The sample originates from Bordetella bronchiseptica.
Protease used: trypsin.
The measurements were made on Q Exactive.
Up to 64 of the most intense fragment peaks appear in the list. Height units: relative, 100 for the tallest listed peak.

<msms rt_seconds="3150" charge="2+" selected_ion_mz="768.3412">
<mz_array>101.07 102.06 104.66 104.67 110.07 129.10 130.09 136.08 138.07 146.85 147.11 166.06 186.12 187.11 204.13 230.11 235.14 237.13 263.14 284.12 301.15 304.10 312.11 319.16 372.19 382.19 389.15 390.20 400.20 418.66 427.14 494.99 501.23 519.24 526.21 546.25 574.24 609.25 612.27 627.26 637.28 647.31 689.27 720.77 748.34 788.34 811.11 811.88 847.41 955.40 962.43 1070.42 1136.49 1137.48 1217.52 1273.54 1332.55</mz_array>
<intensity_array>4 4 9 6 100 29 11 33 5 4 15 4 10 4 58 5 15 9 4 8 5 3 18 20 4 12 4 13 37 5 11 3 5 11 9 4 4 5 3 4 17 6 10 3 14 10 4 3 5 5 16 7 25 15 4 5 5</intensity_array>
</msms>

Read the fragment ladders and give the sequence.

In neutral form, the 2+ precursor at m/z 768.3412 has a mass of 1534.668 Da.

y series, read from the C-terminus, starting from water plus a proton (19.018):
y1 147.11: +128.09 = K
y2 204.13: +57.02 = G
y3 319.16: +115.03 = D
y4 390.20: +71.04 = A
y5 519.24: +129.04 = E
y6 647.31: +128.07 = Q
y7 748.34: +101.03 = T
y8 847.41: +99.07 = V
y9 962.43: +115.02 = D
y ion 1136.49: +174.06 = a mass that would fit S + S
y ion 1273.54: +137.05 = H
From the final y ion to the whole peptide (MH+): 262.14 = perhaps V + Y (order unknown)

b ladder from the N-terminus, baseline proton = 1.007:
b2 263.14: +262.13 = perhaps V + Y (order unknown)
b3 400.20: +137.06 = H
b ion 574.24: +174.04 = a gap, not read here
b ion 689.27: +115.03 = D
b ion 788.34: +99.07 = V
b ion 1217.52: +429.18 = a gap, not read here
b ion 1332.55: +115.03 = D
Last b ion to MH+ minus water: 185.11 = perhaps G + K (order unknown)

These singly charged ions give only part of the sequence: {262.13}H{174.04}DVTQEADGK.

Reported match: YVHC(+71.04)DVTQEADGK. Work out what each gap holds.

262.13 = YV (calculated 262.132)
174.04 = C(+71.04) (calculated 174.046)
Total: 1534.672 Da calculated, 1534.668 Da from the precursor.

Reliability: 90%
Identified fragments:
immonium Q 101.07
immonium E 102.06
immonium H 110.07
y1-H2O 129.10
y1-NH3 130.09
immonium Y 136.08
y1 147.11
y2-H2O 186.12
y2-NH3 187.11
y2 204.13
TQ internal 230.11
a2 235.14
VH internal 237.13
b2 263.14
HC(+71.04)-CO internal 284.12
y3-H2O 301.15
HC(+71.04) internal 312.11
y3 319.16
y4-H2O 372.19
b3-H2O 382.19
C(+71.04)DV internal 389.15
y4 390.20
b3 400.20
HC(+71.04)D internal 427.14
y5-H2O 501.23
y5 519.24
VHC(+71.04)D internal 526.21
a4 546.25
b4 574.24
y11++ 637.28
y6 647.31
b5 689.27
y7 748.34
b6 788.34
y8 847.41
y9 962.43
y10 1136.49
b10 1217.52
y11 1273.54
b11 1332.55